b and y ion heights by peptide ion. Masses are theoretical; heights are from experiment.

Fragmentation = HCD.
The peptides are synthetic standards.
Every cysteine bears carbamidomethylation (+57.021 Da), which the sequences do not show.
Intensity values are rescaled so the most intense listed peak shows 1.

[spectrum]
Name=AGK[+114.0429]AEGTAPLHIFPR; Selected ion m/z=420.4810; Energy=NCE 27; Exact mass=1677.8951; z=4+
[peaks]
129.0659,0.07 b2
186.1055,0.07 b3^2+
272.1717,0.09 y2
286.1454,0.07 b5^2+
293.8448,0.13 y7^3+
314.6561,0.03 b6^2+
335.1952,0.44 y5^2+
371.2037,0.22 b3
391.7372,0.05 y6^2+
419.2401,0.25 y3
440.2636,1.00 y7^2+
442.2408,0.05 b4
475.7822,0.43 y8^2+
517.6194,0.07 y13^3+
526.3060,0.11 y9^2+
532.3242,0.35 y4
554.8167,0.54 y10^2+
571.2834,0.04 b5
619.3380,0.16 y11^2+
628.3049,0.03 b6
654.8566,0.16 y12^2+
669.3831,0.32 y5
782.4672,0.07 y6
879.5200,0.30 y7
950.5571,0.04 y8

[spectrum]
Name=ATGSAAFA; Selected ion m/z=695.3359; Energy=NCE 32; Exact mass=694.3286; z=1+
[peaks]
173.0921,0.46 b2
230.1135,0.37 b3
237.1234,0.76 y2
308.1605,0.17 y3
317.1456,0.41 b4
379.1976,0.11 y4
388.1827,1.00 b5
459.2198,0.69 b6
606.2882,0.20 b7

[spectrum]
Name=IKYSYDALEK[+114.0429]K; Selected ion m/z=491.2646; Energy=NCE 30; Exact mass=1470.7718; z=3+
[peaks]
147.1128,0.10 y1
242.1863,0.19 b2
316.1923,0.15 y4^2+
351.7109,0.04 y5^2+
385.6896,0.17 b6^2+
389.2507,0.53 y2
405.2496,0.08 b3
409.2243,0.02 y6^2+
421.2082,0.06 b7^2+
477.7502,0.02 b8^2+
490.7560,0.04 y7^2+
492.2816,0.04 b4
518.2933,1.00 y3
534.2720,0.02 y8^2+
615.8037,0.05 y9^2+
631.3774,0.63 y4
655.3450,0.07 b5
679.8512,0.31 y10^2+
702.4145,0.33 y5
770.3719,0.35 b6
817.4414,0.19 y6
841.4091,0.46 b7
954.4931,0.06 b8
980.5048,0.10 y7
1067.5367,0.10 y8
1083.5356,0.02 b9
1230.6001,0.01 y9